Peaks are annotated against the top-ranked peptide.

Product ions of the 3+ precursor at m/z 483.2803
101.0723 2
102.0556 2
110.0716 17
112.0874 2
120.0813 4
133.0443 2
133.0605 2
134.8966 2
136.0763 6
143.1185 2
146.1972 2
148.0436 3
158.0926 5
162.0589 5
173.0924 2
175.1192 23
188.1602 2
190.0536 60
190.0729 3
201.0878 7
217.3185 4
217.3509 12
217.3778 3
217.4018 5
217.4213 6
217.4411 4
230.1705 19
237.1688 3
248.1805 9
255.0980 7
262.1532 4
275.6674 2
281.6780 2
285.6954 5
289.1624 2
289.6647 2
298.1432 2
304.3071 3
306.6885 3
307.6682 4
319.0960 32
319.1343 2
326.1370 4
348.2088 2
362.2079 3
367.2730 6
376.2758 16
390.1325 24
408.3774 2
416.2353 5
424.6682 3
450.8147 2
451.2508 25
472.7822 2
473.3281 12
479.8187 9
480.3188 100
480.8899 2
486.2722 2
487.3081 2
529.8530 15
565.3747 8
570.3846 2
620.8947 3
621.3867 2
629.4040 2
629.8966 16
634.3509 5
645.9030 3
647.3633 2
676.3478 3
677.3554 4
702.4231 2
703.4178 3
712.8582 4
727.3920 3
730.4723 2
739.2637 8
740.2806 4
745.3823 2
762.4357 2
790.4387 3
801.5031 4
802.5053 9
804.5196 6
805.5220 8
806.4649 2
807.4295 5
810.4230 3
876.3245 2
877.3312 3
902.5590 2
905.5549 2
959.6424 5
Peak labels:
- 376.2758: y1
- 367.2730: y2++
- 959.6424: y4
- 480.3188: y4++
- 529.8530: y5++
- 565.3747: y6++
- 629.8966: y7++
- 190.0536: b1
- 319.0960: b2
- 390.1325: b3
- 620.8947: y7-H2O++
- 621.3867: y7-NH3++
- 255.0980: b2-CH4SO
- 326.1370: b3-CH4SO
- 162.0589: a1
- 173.0924: int EA-CO
- 201.0878: int EA
- 487.3081: int EK[TMT6plex]
- 102.0556: imm. E
- 230.1705: tag ion
Top hit: [Acetyl]-M[Oxidation]EAVPEK[TMT6plex]K[TMT6plex]
Assignment confidence: 0.99
Modified residues: acetylation on the N-terminus, oxidation on M1, a TMT 6/10/11-plex tag on K7 and a TMT 6/10/11-plex tag on K8
Explained intensity: 51%
Backbone bonds with an ion: 6 of 7

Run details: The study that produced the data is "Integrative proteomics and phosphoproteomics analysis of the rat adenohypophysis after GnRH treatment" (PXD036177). Derived from Rattus norvegicus. Sample conditions: material: adenohypophysis; multiplexed conditions: negative control and GnRH (gonadorelin) treated. enzyme=trypsin. Spectra were recorded on Q Exactive HF using HCD fragmentation.